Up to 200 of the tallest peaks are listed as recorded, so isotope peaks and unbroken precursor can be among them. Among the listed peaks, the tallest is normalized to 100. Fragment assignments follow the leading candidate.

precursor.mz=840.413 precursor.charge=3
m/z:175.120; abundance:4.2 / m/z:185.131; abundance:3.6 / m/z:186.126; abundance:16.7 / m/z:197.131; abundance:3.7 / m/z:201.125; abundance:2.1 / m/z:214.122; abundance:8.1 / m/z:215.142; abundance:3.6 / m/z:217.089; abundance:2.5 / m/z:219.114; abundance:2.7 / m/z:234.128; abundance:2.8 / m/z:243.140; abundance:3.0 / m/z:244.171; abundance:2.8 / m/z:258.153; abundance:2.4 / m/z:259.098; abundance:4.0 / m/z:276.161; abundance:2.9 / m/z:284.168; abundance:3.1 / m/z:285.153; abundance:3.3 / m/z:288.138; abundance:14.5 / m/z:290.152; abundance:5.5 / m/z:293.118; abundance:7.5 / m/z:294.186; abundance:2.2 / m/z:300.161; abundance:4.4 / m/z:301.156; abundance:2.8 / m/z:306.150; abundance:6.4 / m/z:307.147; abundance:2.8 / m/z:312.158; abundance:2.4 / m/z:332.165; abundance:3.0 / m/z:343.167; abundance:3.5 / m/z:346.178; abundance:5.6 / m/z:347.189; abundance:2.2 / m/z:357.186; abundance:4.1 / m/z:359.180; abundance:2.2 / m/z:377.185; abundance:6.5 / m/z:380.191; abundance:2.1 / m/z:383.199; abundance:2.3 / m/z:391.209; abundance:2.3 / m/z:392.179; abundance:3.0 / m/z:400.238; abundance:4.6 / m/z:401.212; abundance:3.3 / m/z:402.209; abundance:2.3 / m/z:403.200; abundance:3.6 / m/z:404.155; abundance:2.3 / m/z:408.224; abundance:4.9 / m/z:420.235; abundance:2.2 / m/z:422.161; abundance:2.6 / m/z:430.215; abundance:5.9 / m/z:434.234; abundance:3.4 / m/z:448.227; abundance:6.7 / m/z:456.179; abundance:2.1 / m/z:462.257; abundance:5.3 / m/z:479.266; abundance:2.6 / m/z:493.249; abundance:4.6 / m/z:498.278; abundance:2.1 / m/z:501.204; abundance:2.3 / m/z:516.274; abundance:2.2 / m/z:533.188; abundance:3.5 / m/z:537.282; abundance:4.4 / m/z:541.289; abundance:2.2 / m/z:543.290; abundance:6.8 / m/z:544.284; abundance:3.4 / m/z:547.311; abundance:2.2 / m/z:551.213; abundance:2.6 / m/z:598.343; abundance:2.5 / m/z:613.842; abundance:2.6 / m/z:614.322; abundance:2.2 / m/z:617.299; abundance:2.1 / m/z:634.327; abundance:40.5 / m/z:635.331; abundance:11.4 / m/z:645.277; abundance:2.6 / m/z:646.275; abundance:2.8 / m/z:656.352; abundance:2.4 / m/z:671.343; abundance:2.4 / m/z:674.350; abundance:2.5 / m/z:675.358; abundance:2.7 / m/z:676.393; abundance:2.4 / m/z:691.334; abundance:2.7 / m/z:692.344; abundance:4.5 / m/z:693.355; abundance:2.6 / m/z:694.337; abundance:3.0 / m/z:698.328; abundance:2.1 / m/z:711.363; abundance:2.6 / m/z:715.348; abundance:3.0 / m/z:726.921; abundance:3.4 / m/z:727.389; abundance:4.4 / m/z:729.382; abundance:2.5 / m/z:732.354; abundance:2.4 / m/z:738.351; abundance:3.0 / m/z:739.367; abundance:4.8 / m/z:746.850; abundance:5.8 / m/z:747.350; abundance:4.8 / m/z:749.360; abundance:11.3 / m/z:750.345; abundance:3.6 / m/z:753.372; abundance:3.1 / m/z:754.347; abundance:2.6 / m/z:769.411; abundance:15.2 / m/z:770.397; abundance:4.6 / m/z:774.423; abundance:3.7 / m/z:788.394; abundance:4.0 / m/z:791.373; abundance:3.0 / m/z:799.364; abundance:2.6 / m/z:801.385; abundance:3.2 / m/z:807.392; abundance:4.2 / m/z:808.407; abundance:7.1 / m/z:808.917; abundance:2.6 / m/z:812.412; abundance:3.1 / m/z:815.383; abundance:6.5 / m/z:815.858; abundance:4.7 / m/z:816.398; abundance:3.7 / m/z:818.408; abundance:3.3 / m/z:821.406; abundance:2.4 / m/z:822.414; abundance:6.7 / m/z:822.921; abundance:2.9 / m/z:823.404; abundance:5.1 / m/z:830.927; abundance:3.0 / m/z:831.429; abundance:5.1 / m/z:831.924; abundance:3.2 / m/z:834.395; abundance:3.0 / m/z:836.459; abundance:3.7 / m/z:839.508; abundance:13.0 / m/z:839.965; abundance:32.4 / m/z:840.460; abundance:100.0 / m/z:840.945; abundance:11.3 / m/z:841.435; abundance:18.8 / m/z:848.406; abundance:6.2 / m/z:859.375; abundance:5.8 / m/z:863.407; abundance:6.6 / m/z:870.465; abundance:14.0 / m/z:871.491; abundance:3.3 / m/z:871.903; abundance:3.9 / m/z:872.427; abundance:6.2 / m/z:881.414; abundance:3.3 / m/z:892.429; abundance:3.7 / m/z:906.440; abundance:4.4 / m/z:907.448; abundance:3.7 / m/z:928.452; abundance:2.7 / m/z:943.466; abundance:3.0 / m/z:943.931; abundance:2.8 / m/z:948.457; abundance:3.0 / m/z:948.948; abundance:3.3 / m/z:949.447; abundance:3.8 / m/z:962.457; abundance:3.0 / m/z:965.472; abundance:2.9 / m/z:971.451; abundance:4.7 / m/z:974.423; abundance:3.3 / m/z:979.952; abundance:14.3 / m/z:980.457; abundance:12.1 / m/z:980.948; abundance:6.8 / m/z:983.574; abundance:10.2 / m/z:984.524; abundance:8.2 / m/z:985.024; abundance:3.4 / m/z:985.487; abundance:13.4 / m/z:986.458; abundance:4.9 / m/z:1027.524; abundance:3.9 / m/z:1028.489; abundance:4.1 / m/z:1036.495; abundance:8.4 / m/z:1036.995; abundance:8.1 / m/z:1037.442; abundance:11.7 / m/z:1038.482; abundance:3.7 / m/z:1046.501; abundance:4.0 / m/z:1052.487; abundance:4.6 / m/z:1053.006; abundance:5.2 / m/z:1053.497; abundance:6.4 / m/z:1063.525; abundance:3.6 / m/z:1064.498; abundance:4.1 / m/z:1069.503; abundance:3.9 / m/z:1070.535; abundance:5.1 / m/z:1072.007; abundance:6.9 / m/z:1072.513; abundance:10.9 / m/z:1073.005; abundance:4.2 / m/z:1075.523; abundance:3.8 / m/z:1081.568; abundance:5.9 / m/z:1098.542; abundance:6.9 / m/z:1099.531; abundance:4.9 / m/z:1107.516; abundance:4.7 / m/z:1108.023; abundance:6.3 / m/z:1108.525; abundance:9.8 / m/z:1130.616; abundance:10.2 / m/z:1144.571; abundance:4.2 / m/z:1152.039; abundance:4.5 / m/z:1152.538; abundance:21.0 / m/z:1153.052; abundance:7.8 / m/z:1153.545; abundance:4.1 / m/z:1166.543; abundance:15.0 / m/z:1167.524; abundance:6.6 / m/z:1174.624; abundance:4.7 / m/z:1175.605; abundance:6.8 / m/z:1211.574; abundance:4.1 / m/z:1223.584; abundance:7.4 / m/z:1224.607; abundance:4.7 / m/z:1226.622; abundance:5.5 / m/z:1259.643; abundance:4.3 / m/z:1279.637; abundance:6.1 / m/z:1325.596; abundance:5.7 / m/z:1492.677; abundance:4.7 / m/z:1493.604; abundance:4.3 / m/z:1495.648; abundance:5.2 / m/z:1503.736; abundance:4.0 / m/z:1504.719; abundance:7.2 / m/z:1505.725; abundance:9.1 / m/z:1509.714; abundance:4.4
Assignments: 294.19 y2, 408.22 y3, 634.33 y5, 749.36 y6, 848.41 y7, 985.49 y8, 493.25 y8^2+, 1098.54 y9, 613.84 y10^2+, 671.34 y11^2+, 1492.68 y12, 746.85 y12^2+, 815.38 y13^2+, 871.90 y14^2+, 979.95 y16^2+, 1036.50 y17^2+, 1072.01 y18^2+, 1107.52 y19^2+, 306.15 b3, 377.19 b4, 448.23 b5, 1027.52 b10, 617.30 y5-NH3, 863.41 y14-NH3^2+, 971.45 y16-NH3^2+, 288.14 b3-H2O, 430.22 b5-H2O, 543.29 b6-H2O, 834.40 precursor-H2O^3+, 290.15 FAA internal, 312.16 VDP internal, 380.19 ELH internal, 635.33 y5 isotope, 747.35 y12^2+ isotope, 980.46 y16^2+ isotope, 1037.00 y17^2+ isotope, 1072.51 y18^2+ isotope, 1073.01 y18^2+ 2nd isotope, 1108.02 y19^2+ isotope, 1108.53 y19^2+ 2nd isotope
Proposed sequence: GTFAALSELHC[Trioxidation]DKLHVDPENFK - 0.85
PTMs: trioxidation on C11; Calculated monoisotopic mass: 2518.1798 Da; Intensity explained: 26%; Backbone bonds with an ion: 16 of 21; Protein: Hemoglobin subunit beta (HBB, P02070); Protein's organism: Bos taurus; Precursor neutral mass: 2518.217 Da; Stretches of unproven order: G1-F3, S7-E8, P18-E19, F21-K22

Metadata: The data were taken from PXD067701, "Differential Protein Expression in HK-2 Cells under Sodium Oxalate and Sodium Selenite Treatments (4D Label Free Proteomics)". Sample source (organism): Homo sapiens. Sample details: strain: HK-2; material: cells; treatment: sodium oxalate. Digested with trypsin. MS instrument: Q Exactive | fragmentation: HCD.